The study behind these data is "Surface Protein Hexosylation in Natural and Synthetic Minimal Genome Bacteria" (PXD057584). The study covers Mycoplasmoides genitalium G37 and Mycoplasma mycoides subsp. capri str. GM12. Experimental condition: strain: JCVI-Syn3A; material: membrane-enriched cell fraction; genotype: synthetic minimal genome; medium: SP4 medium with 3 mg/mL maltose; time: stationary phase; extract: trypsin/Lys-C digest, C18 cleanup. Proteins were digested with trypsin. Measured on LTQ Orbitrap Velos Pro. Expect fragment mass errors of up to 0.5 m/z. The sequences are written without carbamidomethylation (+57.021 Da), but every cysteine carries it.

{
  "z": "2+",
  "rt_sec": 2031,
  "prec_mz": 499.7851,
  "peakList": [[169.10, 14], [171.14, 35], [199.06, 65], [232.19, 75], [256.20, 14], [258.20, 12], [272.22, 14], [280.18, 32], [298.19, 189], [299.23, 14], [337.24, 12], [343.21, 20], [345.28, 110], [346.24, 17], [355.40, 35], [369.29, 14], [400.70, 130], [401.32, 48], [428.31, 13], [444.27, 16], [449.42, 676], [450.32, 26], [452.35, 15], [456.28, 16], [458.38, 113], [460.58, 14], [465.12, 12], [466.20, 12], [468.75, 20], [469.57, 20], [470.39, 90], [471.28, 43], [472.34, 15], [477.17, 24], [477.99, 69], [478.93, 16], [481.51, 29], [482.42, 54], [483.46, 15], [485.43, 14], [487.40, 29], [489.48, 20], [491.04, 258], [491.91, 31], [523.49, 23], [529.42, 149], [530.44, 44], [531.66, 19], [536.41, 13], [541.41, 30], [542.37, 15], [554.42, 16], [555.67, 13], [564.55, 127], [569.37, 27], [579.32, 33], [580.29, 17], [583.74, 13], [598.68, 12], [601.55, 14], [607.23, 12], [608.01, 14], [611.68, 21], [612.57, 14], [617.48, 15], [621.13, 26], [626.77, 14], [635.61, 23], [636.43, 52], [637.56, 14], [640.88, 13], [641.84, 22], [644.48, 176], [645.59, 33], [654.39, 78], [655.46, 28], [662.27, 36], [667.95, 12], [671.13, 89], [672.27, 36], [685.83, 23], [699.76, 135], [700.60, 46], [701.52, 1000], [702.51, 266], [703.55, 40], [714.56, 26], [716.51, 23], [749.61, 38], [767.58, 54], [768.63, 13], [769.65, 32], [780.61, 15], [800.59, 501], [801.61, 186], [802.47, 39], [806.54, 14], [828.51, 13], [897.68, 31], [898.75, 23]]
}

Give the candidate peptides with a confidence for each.
TPVGDALLGR
Chance of being right: 99%

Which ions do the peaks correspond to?
ion	m/z
a2	171.14
y2	232.19
b3-H2O	280.18
b3	298.19
y3	345.28
b4	355.40
y8^2	400.70
y9^2	449.42
y4	458.38
b5	470.39
p-H2O^2	491.04
y5	529.42
y5 M+1	530.44
b6	541.41
b7-H2O	636.43
b7-H2O M+1	637.56
y6	644.48
y6 M+1	645.59
b7	654.39
b7 M+1	655.46
y7	701.52
y7 M+1	702.51
b8	767.58
b8 M+1	768.63
y8	800.59
y8 M+1	801.61
y9	897.68

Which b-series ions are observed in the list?
b3, b4, b5, b6, b7 and b8.

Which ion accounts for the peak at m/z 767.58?
At m/z 767.58: b8, corresponding to the first 8 residues (TPVGDALL), charge 1+.

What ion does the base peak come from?
The peak at m/z 701.52 is assigned to y7, which represents the last 7 residues (GDALLGR), charge 1+.

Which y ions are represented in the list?
y2, y3, y4, y5, y6, y7, y8 and y9.